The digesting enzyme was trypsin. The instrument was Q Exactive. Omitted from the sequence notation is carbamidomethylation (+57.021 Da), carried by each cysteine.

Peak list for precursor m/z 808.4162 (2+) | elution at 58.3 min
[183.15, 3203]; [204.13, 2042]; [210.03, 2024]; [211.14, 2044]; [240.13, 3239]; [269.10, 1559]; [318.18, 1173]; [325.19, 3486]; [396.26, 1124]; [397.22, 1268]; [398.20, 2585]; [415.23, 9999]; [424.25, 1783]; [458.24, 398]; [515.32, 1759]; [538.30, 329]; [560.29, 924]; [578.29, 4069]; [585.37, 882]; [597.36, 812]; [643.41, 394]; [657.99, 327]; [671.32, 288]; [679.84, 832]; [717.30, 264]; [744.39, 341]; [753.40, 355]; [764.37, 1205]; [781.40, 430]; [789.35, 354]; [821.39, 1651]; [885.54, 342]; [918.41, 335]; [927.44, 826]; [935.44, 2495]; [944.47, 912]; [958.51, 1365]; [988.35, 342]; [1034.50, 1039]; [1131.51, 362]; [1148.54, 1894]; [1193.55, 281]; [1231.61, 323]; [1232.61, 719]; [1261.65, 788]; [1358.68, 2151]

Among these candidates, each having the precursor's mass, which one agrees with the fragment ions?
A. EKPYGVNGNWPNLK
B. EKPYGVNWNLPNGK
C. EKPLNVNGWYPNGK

Candidate C. Matched b and y ions stand at 3 for A, 6 for B and 12 for C.

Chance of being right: 0.99
Ions assigned: PL-CO internal = 183.15; y2 = 204.13; PL internal = 211.14; b2-H2O = 240.13; y3 = 318.18; PLN internal = 325.19; y4-H2O = 397.22; y4-NH3 = 398.20; y4 = 415.23; PLNV internal = 424.25; PLNVN internal = 538.30; y5 = 578.29; y12^2 = 679.84; y6 = 764.37; y7 = 821.39; y8-NH3 = 918.41; y8 = 935.44; y9 = 1034.50; y10-NH3 = 1131.51; y10 = 1148.54; y11 = 1261.65; y12 = 1358.68